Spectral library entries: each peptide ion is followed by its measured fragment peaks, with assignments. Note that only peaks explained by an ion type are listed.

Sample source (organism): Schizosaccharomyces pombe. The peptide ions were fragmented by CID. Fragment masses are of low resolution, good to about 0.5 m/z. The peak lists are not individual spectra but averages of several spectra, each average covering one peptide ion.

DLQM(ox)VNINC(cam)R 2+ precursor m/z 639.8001
- (335.30 | 15) = y2+
- (449.30 | 75) = y3+
- (504.30 | 18) = b4+
- (525.80 | 39) = y8++
- (562.30 | 25) = y4+
- (582.30 | 7) = y9++
- (585.30 | 11) = b5-H2O+
- (603.30 | 55) = b5+
- (630.50 | 73) = p-H2O++
- (676.30 | 100) = y5+
- (677.40 | 20) = y5+ isotope
- (717.40 | 11) = b6+
- (775.40 | 28) = y6+
- (813.40 | 11) = b7-NH3+
- (830.40 | 46) = b7+
- (831.40 | 14) = b7+ isotope
- (922.50 | 30) = y7+
- (923.40 | 7) = y7+ isotope
Certainty: 99%

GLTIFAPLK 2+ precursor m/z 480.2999
- (367.30 | 4) = b4-H2O+
- (395.30 | 3) = y7++
- (428.30 | 5) = y4+
- (471.30 | 100) = p-H2O++
- (532.40 | 3) = b5+
- (575.40 | 9) = y5+
- (603.30 | 2) = b6+
- (688.50 | 2) = y6+
- (789.50 | 5) = y7+
Certainty: 99%

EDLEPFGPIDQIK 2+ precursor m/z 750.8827
- (243.20 | 3) = y2-NH3+
- (340.10 | 4) = b3-H2O+
- (469.20 | 4) = b4-H2O+
- (487.20 | 10) = b4+
- (503.40 | 4) = y4+
- (507.80 | 18) = y9++
- (572.30 | 2) = y10++
- (628.80 | 2) = y11++
- (713.30 | 8) = b6-H2O+ or y6+
- (731.30 | 5) = b6+
- (770.40 | 14) = y7+
- (771.40 | 2) = y7+ isotope
- (788.40 | 2) = b7+
- (917.50 | 3) = y8+
- (998.40 | 2) = b9+
- (1014.50 | 100) = y9+
- (1015.50 | 16) = y9+ isotope
- (1143.60 | 5) = y10+
- (1336.70 | 2) = b12-H2O+
Certainty: 99%